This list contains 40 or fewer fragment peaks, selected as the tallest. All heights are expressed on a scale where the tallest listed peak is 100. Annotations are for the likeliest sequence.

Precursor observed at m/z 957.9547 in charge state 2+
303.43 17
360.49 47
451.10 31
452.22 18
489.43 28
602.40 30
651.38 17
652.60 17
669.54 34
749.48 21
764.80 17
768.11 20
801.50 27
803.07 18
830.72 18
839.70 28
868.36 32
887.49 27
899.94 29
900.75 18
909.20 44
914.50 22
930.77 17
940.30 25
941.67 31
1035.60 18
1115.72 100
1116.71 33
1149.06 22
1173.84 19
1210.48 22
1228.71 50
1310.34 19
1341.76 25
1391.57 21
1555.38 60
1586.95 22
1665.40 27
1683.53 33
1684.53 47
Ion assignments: y10 (1115.72), y11 (1228.71), y4 (360.49), prec-98^2 (909.20), b7-18 (669.54), y10+i (1116.71), y8 (868.36), y6 (602.40), y5 (489.43), b9 (887.49), y12 (1341.76), y17^2 (914.50), y11-18 (1210.48), y14-18^2 (749.48), y9-98 (930.77), y3 (303.43)
Top hit: SLAQSSLLSC[Carbamidomethyl]S[Phospho]VLEGAGR (prob. 0.95)
Explained intensity: 48% | Precursor neutral mass: 1913.895 Da | Order taken from the database: L2-S6, S11-V12, A16-R18

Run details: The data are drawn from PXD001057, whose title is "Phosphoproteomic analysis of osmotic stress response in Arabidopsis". Sample from Arabidopsis thaliana. The sample: strain: Columbia-0; genotype: wild type; time: 10 d growth, 5 min treatment; medium: modified Murashige and Skoog liquid medium with 1% sucrose; extract: soluble fraction, phosphopeptides enriched by TiO2; fraction: SCX fraction 5. Mass spectrometer: LTQ Orbitrap. The fragment scans are low resolution (about ±0.5 m/z).